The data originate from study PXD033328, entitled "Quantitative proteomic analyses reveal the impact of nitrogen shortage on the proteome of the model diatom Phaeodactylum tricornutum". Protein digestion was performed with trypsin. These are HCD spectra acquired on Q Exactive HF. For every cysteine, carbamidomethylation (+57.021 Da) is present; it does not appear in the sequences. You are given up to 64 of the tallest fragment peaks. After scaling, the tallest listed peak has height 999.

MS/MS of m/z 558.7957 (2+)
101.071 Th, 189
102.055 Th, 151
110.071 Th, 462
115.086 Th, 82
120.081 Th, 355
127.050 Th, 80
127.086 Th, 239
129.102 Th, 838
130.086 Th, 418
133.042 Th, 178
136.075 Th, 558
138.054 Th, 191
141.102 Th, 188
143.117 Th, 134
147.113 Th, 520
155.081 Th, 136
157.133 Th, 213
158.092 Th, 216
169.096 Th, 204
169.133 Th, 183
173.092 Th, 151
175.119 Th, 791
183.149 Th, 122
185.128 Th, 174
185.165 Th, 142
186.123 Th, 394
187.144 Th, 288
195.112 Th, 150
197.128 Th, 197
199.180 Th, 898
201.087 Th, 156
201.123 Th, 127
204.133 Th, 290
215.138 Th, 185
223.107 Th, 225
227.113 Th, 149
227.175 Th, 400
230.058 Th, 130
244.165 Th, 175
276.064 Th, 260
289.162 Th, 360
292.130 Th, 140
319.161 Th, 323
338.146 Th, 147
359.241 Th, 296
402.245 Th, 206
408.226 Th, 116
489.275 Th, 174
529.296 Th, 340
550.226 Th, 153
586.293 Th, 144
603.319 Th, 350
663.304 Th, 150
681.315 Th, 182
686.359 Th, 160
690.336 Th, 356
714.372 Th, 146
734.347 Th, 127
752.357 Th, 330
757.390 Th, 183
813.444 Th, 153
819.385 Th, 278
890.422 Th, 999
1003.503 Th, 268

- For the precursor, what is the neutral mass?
  1115.577 Da, obtained as 2 × (m/z − 1.00728).

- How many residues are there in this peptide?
  10 residues.

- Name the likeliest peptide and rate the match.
  ILAESEDAIR (confidence 99%)

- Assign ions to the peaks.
  102.055,E immonium
158.092,y1-NH3
175.119,y1
199.180,a2
227.175,b2
359.241,y3
690.336,y6
819.385,y7
890.422,y8
1003.503,y9
Apparently also in the isolation window: EAHETLAVAM(ox)NSIGGR (3+, m/z 557.94): b2 201.087, y3 289.162, b3 338.146, y4 402.245, y5 489.275, y6 603.319, b6 681.315, b7 752.357